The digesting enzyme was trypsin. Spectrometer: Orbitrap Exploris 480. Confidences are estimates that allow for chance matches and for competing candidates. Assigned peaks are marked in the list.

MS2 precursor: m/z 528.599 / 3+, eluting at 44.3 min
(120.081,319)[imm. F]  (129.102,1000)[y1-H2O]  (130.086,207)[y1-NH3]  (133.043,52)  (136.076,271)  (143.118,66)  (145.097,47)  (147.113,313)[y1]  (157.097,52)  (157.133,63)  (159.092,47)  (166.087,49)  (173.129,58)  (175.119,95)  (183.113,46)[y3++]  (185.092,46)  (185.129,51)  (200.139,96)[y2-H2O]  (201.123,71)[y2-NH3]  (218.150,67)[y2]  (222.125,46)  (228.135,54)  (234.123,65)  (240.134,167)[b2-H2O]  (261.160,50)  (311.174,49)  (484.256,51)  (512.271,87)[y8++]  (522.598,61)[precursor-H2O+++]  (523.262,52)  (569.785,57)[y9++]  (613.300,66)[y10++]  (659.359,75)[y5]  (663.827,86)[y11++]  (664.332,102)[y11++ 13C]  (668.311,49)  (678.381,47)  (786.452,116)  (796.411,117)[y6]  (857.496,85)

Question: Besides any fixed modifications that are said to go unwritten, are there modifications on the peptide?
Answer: No.

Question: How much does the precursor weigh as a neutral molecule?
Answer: A neutral mass of 1582.775 Da follows from (m/z − 1.00728) × 3.

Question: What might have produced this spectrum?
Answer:
  EKTSDQVHFFFAK: 99%

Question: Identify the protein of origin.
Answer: Antithrombin-III (serpinc1, A0A8P4GC31), residues 133 to 145.